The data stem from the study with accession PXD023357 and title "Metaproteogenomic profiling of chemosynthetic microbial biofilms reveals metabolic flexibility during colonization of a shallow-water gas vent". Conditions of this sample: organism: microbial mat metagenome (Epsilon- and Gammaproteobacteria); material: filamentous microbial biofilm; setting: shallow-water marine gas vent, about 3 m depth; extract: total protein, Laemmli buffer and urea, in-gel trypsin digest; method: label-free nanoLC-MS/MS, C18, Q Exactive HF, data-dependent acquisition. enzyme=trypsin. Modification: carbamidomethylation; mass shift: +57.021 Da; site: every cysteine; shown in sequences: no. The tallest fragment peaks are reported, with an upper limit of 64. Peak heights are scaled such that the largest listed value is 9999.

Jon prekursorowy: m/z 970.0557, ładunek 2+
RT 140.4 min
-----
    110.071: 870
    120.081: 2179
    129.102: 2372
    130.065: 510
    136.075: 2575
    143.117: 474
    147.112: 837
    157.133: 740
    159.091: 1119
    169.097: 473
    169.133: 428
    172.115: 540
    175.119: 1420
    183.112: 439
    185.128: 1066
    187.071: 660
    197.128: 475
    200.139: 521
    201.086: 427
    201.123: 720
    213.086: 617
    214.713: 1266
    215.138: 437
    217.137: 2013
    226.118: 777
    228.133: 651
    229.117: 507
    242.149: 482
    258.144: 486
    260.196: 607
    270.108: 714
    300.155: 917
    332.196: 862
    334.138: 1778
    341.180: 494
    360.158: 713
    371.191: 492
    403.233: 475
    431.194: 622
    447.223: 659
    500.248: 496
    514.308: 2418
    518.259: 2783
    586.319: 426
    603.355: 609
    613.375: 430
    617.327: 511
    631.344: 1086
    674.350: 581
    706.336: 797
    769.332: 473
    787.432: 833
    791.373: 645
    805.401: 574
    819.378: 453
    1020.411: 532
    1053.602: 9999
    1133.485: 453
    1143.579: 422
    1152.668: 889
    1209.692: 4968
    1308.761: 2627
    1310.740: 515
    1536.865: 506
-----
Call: AIFADIVGVPTELVPNKR [near certain]
Monoisotopic mass: 1938.0938 Da | Intensity explained: 58% | Bond coverage: 11 of 17 | Precursor neutral mass: 1938.097 Da
Fragment ions:
1053.602: y9
1209.692: y11
518.259: b5
1308.761: y12
514.308: y4
120.081: immonium F
334.138: internal FAD
175.119: y1
631.344: b6
185.128: b2
300.155: internal ADI
1152.668: y10
332.196: b3
787.432: b8
157.133: a2
201.123: internal DI-CO
187.071: internal AD
447.223: internal IFAD
229.117: internal DI
1536.865: y14
500.248: b5-H2O
197.128: internal VP
403.233: b4
613.375: y5
169.133: internal VP-CO